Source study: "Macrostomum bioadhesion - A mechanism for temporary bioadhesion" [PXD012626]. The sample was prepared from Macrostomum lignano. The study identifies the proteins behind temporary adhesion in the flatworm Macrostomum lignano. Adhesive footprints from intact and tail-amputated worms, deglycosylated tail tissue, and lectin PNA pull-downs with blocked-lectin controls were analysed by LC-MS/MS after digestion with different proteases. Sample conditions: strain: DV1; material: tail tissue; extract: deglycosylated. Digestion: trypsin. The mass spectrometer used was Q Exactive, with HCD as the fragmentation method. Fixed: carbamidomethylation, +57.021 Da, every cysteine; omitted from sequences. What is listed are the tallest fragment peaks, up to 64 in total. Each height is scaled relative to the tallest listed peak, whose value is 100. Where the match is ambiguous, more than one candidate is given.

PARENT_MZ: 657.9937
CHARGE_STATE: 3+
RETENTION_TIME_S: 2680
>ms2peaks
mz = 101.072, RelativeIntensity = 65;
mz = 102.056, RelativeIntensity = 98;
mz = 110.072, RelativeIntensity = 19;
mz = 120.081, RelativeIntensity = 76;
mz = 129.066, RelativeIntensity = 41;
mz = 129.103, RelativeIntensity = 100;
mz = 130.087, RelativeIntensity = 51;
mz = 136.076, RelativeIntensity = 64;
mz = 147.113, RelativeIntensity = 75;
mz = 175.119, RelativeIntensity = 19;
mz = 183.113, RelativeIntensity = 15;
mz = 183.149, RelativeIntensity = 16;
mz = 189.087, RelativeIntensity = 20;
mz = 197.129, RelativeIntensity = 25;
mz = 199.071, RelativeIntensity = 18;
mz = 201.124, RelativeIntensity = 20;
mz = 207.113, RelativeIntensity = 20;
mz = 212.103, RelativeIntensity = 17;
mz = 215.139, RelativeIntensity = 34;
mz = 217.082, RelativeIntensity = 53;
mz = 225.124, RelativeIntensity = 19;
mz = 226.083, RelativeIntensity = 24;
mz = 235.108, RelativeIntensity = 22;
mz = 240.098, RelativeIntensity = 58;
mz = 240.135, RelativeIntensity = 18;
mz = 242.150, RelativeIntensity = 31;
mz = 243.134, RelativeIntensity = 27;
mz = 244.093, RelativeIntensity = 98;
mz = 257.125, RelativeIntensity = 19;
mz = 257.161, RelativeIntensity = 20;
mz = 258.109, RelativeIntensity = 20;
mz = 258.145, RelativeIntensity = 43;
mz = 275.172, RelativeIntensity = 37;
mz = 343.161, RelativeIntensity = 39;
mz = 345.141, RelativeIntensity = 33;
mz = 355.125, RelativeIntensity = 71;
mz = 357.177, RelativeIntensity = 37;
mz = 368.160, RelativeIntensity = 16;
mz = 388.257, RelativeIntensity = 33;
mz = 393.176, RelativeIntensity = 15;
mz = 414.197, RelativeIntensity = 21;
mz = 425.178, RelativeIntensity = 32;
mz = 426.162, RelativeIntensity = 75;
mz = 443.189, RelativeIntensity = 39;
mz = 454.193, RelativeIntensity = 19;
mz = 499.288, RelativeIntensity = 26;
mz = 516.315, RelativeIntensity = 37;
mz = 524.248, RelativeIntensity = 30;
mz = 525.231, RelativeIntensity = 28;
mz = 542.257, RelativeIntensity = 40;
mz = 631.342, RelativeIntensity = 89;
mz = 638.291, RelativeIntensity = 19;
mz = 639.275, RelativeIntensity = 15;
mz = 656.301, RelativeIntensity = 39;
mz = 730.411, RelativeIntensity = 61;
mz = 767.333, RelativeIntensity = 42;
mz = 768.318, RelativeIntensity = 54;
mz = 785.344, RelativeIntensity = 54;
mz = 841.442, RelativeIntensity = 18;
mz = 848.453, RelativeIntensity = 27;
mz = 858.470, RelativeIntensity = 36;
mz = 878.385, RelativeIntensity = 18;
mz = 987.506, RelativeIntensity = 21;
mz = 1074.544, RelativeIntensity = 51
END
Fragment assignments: 101.072 [a(1)] | 102.056 [imm. E] | 129.103 [y(1)-H2O] | 130.087 [y(1)-NH3] | 147.113 [y(1)] | 183.113 [LS-H2O internal] | 189.087 [SE-CO internal] | 199.071 [SE-H2O internal] | 201.124 [LS internal] | 215.139 [EL-CO internal] | 217.082 [SE internal] | 225.124 [EL-H2O internal] | 240.098 [b(2)-NH3] | 242.150 [QL internal] | 243.134 [EL internal] | 244.093 [QD internal] | 257.125 [b(2)] | 257.161 [y(2)-H2O] | 258.109 [EQ internal] | 258.145 [y(2)-NH3] | 275.172 [y(2)] | 343.161 [VNE internal] | 345.141 [SEQ internal] | 355.125 [b(3)-NH3] | 357.177 [NEL internal] | 388.257 [y(3)] | 414.197 [QDAV internal] | 425.178 [b(4)-H2O] | 426.162 [b(4)-NH3] | 443.189 [b(4)] | 499.288 [y(4)-NH3] | 516.315 [y(4)] | 524.248 [b(5)-H2O] | 525.231 [b(5)-NH3] | 542.257 [b(5)] | 631.342 [y(5)] | 638.291 [b(6)-H2O] | 639.275 [b(6)-NH3] | 656.301 [b(6)] | 730.411 [y(6)] | 767.333 [b(7)-H2O] | 768.318 [b(7)-NH3] | 785.344 [b(7)] | 841.442 [y(7)-NH3] | 858.470 [y(7)] | 987.506 [y(8)] | 1074.544 [y(9)]
Peptide call: QQDAVNELSEQVDQLQK
Estimated probability: 0.99
Competing matches: n/a
Mass error: +2.4 ppm